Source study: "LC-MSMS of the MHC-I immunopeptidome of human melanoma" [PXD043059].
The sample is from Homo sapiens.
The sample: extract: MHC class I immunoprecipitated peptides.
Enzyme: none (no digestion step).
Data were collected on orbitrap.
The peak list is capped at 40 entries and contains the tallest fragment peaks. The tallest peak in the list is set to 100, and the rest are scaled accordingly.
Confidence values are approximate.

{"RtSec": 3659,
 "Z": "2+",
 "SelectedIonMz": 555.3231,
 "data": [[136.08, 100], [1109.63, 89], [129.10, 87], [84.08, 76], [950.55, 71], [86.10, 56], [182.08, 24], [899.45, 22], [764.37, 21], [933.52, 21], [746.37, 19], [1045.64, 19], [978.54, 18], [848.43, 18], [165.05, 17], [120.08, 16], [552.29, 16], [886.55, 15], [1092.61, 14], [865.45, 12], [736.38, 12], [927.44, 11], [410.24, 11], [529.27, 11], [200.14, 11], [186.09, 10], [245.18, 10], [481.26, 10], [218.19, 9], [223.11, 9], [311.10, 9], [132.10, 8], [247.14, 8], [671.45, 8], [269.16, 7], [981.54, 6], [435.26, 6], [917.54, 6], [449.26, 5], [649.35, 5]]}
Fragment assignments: 132.10 is y(1)+ +I | 245.18 is y(2)+ +L | 671.45 is y(6)+ | 981.54 is y(8)+ +YM(ox) | 552.29 is b(4)+ | 865.45 is b(7)+ +KAN | 978.54 is b(8)+ +L | 917.54 is y(8)-CH4SO+ | 848.43 is b(7)-NH3+ | 481.26 is b(8)-NH3++ | 950.55 is a(8)+ | 1109.63 is precursor+ | 84.08 is imm. K-NH3 | 86.10 is imm. L/I | 136.08 is imm. Y
Matches:
#1 KYM(ox)LKANLI: 99%
PTMs: oxidation on M3
Chemical formula: C51H88N12O13S
Calculated monoisotopic mass: 1108.6315 Da
Precursor error: +0.2 ppm
Matched intensity: 56%
Bond coverage: 5 of 8
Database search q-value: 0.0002
From protein: N-alpha-acetyltransferase 15, NatA auxiliary subunit (NAA15, Q9BXJ9)
Location: 450-458
Residues whose order the peaks leave open: Y2-M3, K5-N7